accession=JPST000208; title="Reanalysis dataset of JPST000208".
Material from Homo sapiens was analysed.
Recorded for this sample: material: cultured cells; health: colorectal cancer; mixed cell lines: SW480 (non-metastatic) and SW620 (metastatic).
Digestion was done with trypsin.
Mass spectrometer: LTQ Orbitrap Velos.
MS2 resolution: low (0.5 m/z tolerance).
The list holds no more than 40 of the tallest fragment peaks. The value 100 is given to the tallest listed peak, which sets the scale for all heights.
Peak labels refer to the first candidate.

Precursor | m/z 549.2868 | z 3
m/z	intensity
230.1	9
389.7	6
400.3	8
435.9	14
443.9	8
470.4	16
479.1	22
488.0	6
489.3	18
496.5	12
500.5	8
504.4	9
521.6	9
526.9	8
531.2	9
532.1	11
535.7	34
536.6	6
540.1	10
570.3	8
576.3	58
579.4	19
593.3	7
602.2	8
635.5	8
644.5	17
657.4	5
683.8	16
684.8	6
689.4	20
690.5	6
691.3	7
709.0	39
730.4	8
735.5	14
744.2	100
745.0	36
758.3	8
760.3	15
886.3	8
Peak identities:
489.3: y4
576.3: y5
689.4: y6
760.3: y7
644.5: y12^2
709.0: y13^2
744.2: y14^2
496.5: y14^3
230.1: b3
758.3: b8
886.3: b9
443.9: b9^2
479.1: b10^2
535.7: b11^2
579.4: b12^2
635.5: y12-18^2
735.5: y14-18^2
470.4: b10-18^2
526.9: b11-18^2
570.3: b12-18^2
683.8: b14-18^2
690.5: y6 iso1
Top candidate: SAAEEKAAQALSVQDK
Probability: 0.99
Modifications: none; Elemental formula: C68H116N20O27; Explained intensity: 73%; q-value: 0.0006; Protein match: Reduced folate transporter (SLC19A1, P41440); Protein positions: 474-489; Species: Homo sapiens; Observed mass: 1644.839 Da; Order not fixed by the main ion series: S1-A2, E5-A8, V13-K16